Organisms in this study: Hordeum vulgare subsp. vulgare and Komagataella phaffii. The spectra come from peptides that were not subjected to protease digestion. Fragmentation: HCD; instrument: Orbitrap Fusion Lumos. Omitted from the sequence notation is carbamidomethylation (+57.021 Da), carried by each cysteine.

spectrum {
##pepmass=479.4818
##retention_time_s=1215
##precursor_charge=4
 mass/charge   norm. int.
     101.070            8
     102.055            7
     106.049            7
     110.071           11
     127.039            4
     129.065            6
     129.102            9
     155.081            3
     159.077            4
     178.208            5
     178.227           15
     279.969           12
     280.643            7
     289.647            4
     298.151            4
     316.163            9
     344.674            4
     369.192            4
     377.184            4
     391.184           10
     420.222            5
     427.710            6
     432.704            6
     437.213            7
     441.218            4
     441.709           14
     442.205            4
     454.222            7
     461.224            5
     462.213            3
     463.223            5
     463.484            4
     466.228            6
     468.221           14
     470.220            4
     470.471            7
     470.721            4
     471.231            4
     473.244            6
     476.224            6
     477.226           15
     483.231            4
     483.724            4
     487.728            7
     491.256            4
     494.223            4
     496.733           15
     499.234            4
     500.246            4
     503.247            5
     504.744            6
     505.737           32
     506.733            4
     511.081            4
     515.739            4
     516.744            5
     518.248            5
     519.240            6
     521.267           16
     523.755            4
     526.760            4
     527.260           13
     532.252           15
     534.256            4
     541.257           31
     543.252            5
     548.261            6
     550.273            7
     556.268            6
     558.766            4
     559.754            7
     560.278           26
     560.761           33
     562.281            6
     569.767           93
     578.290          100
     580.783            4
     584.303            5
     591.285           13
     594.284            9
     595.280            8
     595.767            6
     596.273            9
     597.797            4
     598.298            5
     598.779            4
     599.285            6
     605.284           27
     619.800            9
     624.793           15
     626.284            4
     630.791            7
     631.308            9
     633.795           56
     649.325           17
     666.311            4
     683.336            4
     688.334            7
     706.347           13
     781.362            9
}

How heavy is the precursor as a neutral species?
1913.898 Da, i.e. (m/z − 1.00728) × 4.

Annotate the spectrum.
106.049 is y1, 420.222 is y4, 521.267 is y5, 578.290 is y6, 289.647 is y6++, 649.325 is y7, 706.347 is y8, 781.362 is b7, 391.184 is b7++, 441.709 is b8++, 477.226 is b9++, 505.737 is b10++, 541.257 is b11++, 569.767 is b12++, 605.284 is b13++, 633.795 is b14++, 499.234 is b17+++, 560.278 is y6-H2O, 280.643 is y6-H2O++, 631.308 is y7-H2O, 316.163 is y7-H2O++, 688.334 is y8-H2O, 344.674 is y8-H2O++, 558.766 is y14-H2O++, 626.284 is b6-H2O, 432.704 is b8-H2O++, 468.221 is b9-H2O++, 496.733 is b10-H2O++, 532.252 is b11-H2O++, 560.761 is b12-H2O++, 596.273 is b13-H2O++, 624.793 is b14-H2O++, 102.055 is a1, 101.070 is internal AG-CO, 129.065 is internal AG, 159.077 is internal GT, 110.071 is Imm-H

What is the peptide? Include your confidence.
#1 EETRAGHTAGAGAGAGTRASS (prob. 99%)

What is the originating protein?
Oleosin (LOC123447301, A0A8I6XLI2, Hordeum vulgare), residues 227 to 247 (other genes whose proteins hold it: 1).

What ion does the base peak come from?
The identity of the m/z 578.290 peak is y6: the last 6 residues (GTRASS), charge 1+.

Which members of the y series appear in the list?
y1, y4, y5, y6, y7 and y8.